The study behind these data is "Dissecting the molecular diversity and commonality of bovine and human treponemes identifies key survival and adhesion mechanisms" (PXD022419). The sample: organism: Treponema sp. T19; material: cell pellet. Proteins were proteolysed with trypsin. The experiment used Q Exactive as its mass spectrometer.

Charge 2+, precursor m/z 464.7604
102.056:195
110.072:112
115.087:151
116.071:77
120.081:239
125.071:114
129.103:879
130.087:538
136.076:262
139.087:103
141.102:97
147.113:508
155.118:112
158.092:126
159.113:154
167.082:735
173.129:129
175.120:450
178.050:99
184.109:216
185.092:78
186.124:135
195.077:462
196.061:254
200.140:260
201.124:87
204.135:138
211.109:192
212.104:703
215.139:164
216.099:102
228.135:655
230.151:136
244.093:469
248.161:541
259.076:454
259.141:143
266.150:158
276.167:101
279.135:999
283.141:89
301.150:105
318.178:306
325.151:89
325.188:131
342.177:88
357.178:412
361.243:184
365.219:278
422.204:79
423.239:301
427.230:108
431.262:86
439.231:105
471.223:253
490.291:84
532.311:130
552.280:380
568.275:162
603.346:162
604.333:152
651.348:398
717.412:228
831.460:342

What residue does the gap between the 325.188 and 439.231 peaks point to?
Gap of 114.043 observed, consistent with residue mass 114.043 for asparagine (N).

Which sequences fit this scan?
PNLNEITK
P(correct): 0.99

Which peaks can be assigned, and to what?
- 129.103: y1-18
- 212.104: b2
- 248.161: y2
- 130.087: y1-17
- 147.113: y1
- 195.077: b2-17
- 357.178: int. LNE
- 831.460: y7
- 471.223: int. NLNE
- 717.412: y6
- 184.109: a2
- 102.056: immonium E
- 361.243: y3
- 568.275: b5
- 604.333: y5
- 230.151: y2-18
- 325.188: b3
- 439.231: b4
- 342.177: int. NLN
- 490.291: y4
- 422.204: b4-17

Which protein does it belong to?
Tetratricopeptide repeat protein (HMPREF9195_01584, A0AA87NQ19, Treponema medium), residues 2 to 9.

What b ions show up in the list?
b2, b3, b4 and b5.